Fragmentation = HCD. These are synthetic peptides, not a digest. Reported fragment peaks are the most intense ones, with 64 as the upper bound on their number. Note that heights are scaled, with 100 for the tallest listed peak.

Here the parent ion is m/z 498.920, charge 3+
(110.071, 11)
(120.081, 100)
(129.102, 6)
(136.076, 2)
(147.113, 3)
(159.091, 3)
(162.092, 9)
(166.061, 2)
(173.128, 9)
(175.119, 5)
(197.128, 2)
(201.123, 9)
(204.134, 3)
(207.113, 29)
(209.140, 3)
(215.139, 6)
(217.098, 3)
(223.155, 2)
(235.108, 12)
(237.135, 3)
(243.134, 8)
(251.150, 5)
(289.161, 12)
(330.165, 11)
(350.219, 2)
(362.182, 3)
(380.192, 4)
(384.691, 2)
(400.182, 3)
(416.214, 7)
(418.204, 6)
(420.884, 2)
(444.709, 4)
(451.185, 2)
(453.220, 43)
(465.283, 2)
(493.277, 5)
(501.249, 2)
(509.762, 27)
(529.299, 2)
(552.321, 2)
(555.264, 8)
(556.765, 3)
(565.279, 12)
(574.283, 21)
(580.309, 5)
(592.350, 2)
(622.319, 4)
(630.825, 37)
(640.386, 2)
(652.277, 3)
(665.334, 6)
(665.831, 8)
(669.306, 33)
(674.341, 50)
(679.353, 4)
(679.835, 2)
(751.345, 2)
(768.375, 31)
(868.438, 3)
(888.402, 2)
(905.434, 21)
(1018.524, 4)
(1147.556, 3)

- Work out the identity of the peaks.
  175.119 is y1 | 289.161 is y2 | 418.204 is y3 | 555.264 is y4 | 669.306 is y5 | 768.375 is y6 | 384.691 is y6^2+ | 905.434 is y7 | 453.220 is y7^2+ | 1018.524 is y8 | 509.762 is y8^2+ | 1147.556 is y9 | 574.283 is y9^2+ | 630.825 is y10^2+ | 420.884 is y10^3+ | 674.341 is y11^2+ | 235.108 is b2 | 652.277 is y5-NH3 | 751.345 is y6-NH3 | 888.402 is y7-NH3 | 444.709 is y7-NH3^2+ | 501.249 is y8-NH3^2+ | 565.279 is y9-H2O^2+ | 665.334 is y11-H2O^2+ | 665.831 is y11-NH3^2+ | 217.098 is b2-H2O | 207.113 is a2 | 173.128 is int. SL-CO | 201.123 is int. SL | 209.140 is int. HV-CO | 215.139 is int. LE-CO | 223.155 is int. IH-CO | 237.135 is int. HV | 243.134 is int. LE | 251.150 is int. IH | 330.165 is int. SLE | 350.219 is int. IHV | 362.182 is int. EIH-H2O | 380.192 is int. EIH | 493.277 is int. LEIH | 110.071 is immonium H | 120.081 is immonium F

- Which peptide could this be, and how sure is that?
  FSLEIHVNHENR
ID confidence: 0.99
Also possible: n/a